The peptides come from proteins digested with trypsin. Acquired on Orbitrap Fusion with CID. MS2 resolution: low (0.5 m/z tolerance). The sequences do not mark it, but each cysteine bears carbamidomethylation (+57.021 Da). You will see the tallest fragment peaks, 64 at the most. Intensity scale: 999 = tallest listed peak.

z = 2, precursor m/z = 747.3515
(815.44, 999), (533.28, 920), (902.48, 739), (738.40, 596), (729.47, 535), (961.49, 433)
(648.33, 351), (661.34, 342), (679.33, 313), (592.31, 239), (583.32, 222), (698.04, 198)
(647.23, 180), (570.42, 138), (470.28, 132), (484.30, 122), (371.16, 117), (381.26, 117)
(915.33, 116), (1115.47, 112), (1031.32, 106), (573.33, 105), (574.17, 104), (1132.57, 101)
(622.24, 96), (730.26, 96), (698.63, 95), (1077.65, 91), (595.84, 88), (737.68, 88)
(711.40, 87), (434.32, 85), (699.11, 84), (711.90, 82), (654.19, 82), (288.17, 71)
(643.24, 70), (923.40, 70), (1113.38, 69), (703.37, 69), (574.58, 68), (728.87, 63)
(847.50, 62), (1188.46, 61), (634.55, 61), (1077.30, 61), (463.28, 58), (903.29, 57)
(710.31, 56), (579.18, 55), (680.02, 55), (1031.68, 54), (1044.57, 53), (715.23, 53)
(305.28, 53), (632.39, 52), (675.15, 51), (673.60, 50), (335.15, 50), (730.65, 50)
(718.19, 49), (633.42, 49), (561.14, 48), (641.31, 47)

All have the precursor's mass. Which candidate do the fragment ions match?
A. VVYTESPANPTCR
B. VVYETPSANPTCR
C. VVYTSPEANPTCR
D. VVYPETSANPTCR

Option: A; peptide: VVYTESPANPTCR.

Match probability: 99%
Marked peaks: y7 (815.44) | y4 (533.28) | y8 (902.48) | parent-H2O²⁺ (738.40) | b9 (961.49) | y11²⁺ (648.33) | b6-H2O (661.34) | b6 (679.33) | b5 (592.31) | y12²⁺ (698.04) | y5 (647.23) | y10-NH3 (1115.47) | y10 (1132.57) | b8 (847.50) | b4 (463.28) | y8 13C (903.29) | y2 (335.15)